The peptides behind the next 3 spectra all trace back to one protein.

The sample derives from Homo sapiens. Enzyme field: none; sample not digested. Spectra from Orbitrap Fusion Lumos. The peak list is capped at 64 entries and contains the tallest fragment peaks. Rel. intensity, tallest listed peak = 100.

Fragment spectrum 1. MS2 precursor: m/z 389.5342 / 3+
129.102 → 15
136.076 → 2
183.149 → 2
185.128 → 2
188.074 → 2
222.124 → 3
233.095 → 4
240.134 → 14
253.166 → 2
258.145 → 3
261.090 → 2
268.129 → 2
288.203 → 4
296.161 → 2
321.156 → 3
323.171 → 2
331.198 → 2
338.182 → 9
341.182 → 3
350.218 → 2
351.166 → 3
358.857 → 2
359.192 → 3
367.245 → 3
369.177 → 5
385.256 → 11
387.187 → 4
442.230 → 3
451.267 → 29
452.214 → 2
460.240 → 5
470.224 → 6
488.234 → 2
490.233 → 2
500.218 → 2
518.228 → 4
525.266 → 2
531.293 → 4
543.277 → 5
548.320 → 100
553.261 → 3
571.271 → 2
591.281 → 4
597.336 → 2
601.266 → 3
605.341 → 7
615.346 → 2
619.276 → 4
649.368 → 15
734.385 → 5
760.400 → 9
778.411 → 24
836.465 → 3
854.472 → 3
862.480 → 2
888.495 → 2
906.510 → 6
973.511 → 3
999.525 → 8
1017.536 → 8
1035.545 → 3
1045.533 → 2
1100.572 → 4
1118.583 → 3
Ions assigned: 136.076 is imm(Y), 233.095 is a2+, 240.134 is internal EK-H2O, 258.145 is internal EK, 261.090 is b2+, 321.156 is y2-NH3+, 338.182 is y2+, 341.182 is internal KET-H2O, 359.192 is internal KET, 367.245 is internal PLR, 369.177 is internal EKE-H2O, 387.187 is internal EKE, 451.267 is y3+, 488.234 is internal EKET, 490.233 is a4+, 500.218 is b4-H2O+, 518.228 is b4+, 531.293 is y4-NH3+, 548.320 is y4+, 591.281 is a5+, 601.266 is b5-H2O+, 619.276 is b5+, 649.368 is y5+, 760.400 is y6-H2O+, 778.411 is y6+, 888.495 is y7-H2O+, 906.510 is y7+, 1017.536 is y8-H2O+, 1035.545 is y8+
Rank 1: MEKETPLRY [very strong, 99%]

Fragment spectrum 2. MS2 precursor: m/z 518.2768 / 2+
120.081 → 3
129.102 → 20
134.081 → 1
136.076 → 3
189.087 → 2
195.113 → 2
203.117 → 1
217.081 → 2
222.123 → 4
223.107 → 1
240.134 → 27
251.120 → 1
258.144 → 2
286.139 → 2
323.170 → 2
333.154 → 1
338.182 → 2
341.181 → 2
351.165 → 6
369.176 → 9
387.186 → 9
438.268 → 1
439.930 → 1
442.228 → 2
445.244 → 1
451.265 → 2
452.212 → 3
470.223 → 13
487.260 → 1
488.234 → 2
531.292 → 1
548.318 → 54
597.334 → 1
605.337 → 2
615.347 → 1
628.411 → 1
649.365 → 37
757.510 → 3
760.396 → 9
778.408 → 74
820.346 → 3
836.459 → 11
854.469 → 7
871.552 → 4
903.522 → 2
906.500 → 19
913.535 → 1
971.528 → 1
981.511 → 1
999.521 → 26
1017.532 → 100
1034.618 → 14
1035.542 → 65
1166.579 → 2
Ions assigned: 136.076 is imm(Y), 240.134 is b2-H2O+, 258.144 is b2+, 338.182 is y2+, 369.176 is b3-H2O+, 387.186 is b3+, 445.244 is y7-NH3++, 451.265 is y3+, 470.223 is b4-H2O+, 488.234 is b4+, 531.292 is y4-NH3+, 548.318 is y4+, 649.365 is y5+, 760.396 is y6-H2O+, 778.408 is y6+, 836.459 is b7-H2O+, 854.469 is b7+, 906.500 is y7+, 1035.542 is p+
Rank 1: EKETPLRY [very strong, 99%]

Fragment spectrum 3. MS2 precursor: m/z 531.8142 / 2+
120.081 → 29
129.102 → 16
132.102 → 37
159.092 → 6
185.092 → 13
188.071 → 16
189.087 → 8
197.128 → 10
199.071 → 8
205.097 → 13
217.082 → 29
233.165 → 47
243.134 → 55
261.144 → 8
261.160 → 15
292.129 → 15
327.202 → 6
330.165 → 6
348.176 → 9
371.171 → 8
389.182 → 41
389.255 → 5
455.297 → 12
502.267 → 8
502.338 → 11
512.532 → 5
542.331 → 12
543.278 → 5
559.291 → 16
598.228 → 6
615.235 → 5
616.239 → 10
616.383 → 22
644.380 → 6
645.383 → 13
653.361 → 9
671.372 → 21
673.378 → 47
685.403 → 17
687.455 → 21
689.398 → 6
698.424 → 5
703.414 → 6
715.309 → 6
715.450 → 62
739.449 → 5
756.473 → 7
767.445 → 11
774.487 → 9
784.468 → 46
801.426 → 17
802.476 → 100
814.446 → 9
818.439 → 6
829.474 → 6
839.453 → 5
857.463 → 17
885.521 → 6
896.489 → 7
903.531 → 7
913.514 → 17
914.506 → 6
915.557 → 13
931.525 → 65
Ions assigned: 120.081 is imm(F), 132.102 is y1+, 189.087 is internal SE-CO, 199.071 is internal SE-H2O, 217.082 is internal SE, 233.165 is a2+, 243.134 is y2-H2O+, 261.144 is y2+, 261.160 is b2+, 327.202 is internal INV, 330.165 is y3-H2O+, 348.176 is y3+, 389.255 is b3+, 455.297 is internal KINV, 502.338 is b4+, 543.278 is y5-H2O+, 616.383 is b5+, 687.455 is a6+, 698.424 is b6-NH3+, 715.450 is b6+, 774.487 is a7+, 784.468 is b7-H2O+, 802.476 is b7+, 903.531 is a8+, 913.514 is b8-H2O+, 914.506 is b8-NH3+, 915.557 is y8+, 931.525 is b8+
Rank 1: FLKINVSEL [very strong, 99%]

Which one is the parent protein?
Protein C-mannosyl-transferase DPY19L1 (DPY19L1, Q2PZI1).

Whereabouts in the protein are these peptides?
FLKINVSEL (329-337), MEKETPLRY (398-406), EKETPLRY (399-406).

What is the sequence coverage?
3% coverage, from 18 of 675 residues.